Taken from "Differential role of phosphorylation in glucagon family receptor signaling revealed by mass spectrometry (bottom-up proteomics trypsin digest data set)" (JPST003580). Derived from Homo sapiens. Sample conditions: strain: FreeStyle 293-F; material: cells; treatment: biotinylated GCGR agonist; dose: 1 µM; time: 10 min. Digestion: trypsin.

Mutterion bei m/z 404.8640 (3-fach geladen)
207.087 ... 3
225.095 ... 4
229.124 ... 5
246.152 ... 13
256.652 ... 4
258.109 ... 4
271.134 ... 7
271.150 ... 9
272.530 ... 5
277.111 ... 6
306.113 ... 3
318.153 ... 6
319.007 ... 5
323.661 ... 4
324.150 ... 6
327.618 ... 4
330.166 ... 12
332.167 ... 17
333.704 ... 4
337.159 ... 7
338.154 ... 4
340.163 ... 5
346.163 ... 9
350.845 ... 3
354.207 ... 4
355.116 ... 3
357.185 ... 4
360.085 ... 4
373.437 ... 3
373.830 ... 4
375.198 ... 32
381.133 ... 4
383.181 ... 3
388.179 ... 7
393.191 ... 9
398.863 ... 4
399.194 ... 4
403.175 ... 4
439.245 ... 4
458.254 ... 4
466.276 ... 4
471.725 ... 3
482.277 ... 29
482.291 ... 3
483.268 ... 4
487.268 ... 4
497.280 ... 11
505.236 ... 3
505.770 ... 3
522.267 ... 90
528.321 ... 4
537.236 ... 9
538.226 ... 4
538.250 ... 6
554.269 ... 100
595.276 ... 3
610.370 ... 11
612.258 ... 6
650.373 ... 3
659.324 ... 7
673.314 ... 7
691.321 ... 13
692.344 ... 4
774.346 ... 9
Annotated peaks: y2+ (246.152); y3+ (375.198); y4+ (522.267); y5+ (659.324); y5++ (330.166); y6+ (774.346); y8++ (471.725); b2+ (271.150); b4+ (439.245); b5+ (554.269); b6+ (691.321); b6++ (346.163); y3-H2O+ (357.185); y4-NH3+ (505.236); b5-NH3+ (537.236); b6-H2O+ (673.314); b6-H2O++ (337.159); precursor-H2O+++ (398.863); precursor-NH3+++ (399.194)
Best hit: NRPADHFEAR
Probability correct: 0.99
PTMs: none
Formula: C51H77N19O16
Mass error: -7.7 ppm
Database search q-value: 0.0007
From protein: Acireductone dioxygenase (ADI1, Q9BV57)
Protein positions: 159-168
Protein's organism: Homo sapiens
Termini: one end was not made by the enzyme